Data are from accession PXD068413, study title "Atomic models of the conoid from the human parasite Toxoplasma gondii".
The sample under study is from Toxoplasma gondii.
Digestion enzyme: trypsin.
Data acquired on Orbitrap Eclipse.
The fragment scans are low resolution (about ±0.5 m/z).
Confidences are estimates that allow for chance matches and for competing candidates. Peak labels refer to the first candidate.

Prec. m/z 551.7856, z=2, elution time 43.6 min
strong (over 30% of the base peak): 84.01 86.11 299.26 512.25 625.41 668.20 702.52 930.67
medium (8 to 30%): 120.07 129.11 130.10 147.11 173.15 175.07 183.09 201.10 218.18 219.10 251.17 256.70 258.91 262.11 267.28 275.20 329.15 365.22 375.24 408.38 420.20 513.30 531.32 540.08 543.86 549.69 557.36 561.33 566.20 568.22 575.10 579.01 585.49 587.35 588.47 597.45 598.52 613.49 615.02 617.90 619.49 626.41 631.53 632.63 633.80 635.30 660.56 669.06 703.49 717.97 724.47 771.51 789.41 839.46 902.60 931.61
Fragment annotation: 86.11: immonium L/I, 129.11: y1-H2O, 147.11: y1, 173.15: a2, 183.09: b2-H2O, 201.10: b2, 218.18: y2, 329.15: y3-H2O, 531.32: y5, 625.41: b6-H2O, 626.41: b6-H2O iso1, 660.56: y6, 789.41: y7, 902.60: y8
Best candidate: EALEEALEAK
Confidence: firm, 99%
Share of listed intensity explained: 28% | Bond coverage: 6 of 9 | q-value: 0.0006 | Taxon: Toxoplasma gondii | Observed mass: 1101.557 Da